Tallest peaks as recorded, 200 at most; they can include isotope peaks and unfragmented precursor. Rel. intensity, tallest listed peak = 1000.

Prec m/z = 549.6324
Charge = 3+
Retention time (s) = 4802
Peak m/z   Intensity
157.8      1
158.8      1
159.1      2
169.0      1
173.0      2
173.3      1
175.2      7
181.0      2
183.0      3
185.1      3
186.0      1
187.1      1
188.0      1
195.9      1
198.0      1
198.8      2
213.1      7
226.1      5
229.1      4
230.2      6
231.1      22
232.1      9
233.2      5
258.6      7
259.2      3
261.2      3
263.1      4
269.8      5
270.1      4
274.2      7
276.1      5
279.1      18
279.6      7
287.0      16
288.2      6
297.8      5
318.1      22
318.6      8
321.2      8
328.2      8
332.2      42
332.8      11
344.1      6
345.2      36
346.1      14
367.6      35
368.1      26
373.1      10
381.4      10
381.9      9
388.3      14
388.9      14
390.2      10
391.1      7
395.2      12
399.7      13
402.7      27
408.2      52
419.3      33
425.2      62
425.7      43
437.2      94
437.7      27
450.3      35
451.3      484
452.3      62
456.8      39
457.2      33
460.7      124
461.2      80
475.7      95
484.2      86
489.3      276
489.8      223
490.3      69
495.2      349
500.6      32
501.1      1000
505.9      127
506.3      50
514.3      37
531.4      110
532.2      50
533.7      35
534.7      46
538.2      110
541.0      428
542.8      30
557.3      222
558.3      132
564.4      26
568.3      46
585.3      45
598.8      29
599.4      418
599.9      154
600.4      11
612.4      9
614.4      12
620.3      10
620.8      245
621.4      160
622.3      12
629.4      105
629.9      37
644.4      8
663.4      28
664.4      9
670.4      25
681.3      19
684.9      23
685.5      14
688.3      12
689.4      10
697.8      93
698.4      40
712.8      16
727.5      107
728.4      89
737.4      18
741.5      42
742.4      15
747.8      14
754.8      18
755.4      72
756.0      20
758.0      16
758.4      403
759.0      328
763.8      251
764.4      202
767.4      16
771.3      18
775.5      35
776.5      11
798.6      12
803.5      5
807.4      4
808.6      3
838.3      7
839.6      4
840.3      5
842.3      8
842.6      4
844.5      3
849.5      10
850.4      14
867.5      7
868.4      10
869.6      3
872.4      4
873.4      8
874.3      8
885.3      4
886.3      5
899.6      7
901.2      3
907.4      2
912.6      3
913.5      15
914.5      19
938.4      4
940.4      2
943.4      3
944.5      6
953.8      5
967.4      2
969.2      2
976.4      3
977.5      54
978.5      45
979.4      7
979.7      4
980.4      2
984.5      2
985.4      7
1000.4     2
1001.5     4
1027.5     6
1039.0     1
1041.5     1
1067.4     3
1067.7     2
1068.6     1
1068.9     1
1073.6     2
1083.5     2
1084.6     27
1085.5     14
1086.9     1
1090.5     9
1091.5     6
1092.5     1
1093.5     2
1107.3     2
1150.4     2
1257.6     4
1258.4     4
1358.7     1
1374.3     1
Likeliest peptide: [TMTpro]-NPFADAGLPDGLR (0.90)
Calculated monoisotopic mass: 1645.8749 Da; Precursor error: +0.3 ppm; Explained intensity: 12%; Backbone bonds with an ion: 6 of 12; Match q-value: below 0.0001; Source protein: Oxygenase (Secreted protein) (KY5_0486c, A0A291Q1Y9); Location: 42-54; Measured neutral mass: 1645.875 Da; Residues whose order the peaks leave open: P2-F3, A4-A6, P9-D10, G11-R13
Annotation:
b7++ 489.3
y5+ 557.3
b6++ 460.7
y7+ 727.5
y10-H2O++ or y10-NH3++ 484.2
b7+ 977.5
b9-H2O++ 585.3
y3+ 345.2
b1+ 419.3
b3+ 663.4
y6+ 670.4
b3+ isotope 664.4

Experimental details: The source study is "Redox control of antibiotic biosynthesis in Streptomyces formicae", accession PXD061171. This sample is of Streptomyces formicae origin. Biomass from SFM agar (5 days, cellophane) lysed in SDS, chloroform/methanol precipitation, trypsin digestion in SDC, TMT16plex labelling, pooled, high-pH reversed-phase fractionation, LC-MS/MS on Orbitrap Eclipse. Experimental condition: material: whole-cell biomass; medium: SFM agar; time: 5 days growth. The digestion used trypsin. MS instrument: Orbitrap Eclipse | fragmentation: CID. The fragment scans are low resolution (about ±0.5 m/z).